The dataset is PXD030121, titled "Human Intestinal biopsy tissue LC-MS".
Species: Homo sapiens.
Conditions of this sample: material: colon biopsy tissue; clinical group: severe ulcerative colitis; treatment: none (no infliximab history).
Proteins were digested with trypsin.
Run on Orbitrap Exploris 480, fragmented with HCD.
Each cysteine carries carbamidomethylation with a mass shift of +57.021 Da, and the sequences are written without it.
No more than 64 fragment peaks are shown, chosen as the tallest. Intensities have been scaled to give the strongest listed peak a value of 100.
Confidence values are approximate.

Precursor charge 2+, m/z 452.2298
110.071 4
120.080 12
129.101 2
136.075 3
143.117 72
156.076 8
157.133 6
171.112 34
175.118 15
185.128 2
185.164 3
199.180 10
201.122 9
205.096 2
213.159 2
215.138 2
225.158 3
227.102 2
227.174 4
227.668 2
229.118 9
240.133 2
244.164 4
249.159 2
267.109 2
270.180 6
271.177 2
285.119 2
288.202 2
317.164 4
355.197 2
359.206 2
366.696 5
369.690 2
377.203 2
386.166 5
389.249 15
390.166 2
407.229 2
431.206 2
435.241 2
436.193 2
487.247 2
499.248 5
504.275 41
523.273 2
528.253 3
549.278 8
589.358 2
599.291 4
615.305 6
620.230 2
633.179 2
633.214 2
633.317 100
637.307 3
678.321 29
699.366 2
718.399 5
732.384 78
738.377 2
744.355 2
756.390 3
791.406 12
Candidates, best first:
  FGTVLTEH (highly likely)
Molecular formula: C41H62N10O13 | Share of listed intensity explained: 8% | Backbone bonds with an ion: 6 of 7 | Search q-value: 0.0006 | Source protein: 5-hydroxymethyl-dUMP N-hydrolase (DNPH1, O43598) | Neutral mass: 902.445 Da | Cleavage: one end was not made by the enzyme | Order not shown by the fragments: T3-V4
Peak assignments: 110.071: H immonium; 120.080: F immonium; 156.076: y1; 205.096: b2; 267.109: y2-H2O; 285.119: y2; 369.690: y7-H2O 2+; 386.166: y3; 499.248: y4; 699.366: y6; 738.377: y7-H2O; 756.390: y7